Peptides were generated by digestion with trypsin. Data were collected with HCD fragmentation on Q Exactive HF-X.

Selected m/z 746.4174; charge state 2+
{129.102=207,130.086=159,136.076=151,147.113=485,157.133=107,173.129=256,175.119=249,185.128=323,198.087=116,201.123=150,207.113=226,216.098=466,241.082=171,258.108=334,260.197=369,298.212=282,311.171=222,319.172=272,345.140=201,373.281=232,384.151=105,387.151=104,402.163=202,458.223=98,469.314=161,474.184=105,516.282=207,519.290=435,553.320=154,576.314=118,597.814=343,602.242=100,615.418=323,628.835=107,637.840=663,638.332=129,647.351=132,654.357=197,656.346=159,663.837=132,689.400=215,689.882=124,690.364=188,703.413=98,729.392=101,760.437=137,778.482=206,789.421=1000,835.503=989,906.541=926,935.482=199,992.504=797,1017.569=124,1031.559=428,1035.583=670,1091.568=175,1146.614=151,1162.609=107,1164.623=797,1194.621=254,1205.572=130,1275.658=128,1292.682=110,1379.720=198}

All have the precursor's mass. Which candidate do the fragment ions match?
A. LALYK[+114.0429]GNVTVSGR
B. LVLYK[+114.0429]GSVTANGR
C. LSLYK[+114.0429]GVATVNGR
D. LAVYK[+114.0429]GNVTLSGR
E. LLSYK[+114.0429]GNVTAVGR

LALYK[+114.0429]GNVTVSGR, option A.

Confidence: 99%
Assignments: [(175.12, "y1 +R"), (319.17, "y3 +SG"), (519.29, "y5 +TV"), (789.42, "y8 +GNV"), (1031.56, "y9 +K[+114.0429]"), (516.28, "y9^2"), (1194.62, "y10 +Y"), (597.81, "y10^2"), (654.36, "y11^2 +L"), (185.13, "b2 +LA"), (298.21, "b3 +L"), (703.41, "b5 +YK[+114.0429]"), (760.44, "b6 +G"), (157.13, "a2"), (576.31, "internal LYK[+114.0429]G"), (136.08, "immonium Y")]
Probable co-eluting peptide: SGGEAVGPQEYTGLK (2+), giving y1 147.11, y2 260.20, b5 402.16, y8 935.48, y9 992.50, y10 1091.57, y11 1162.61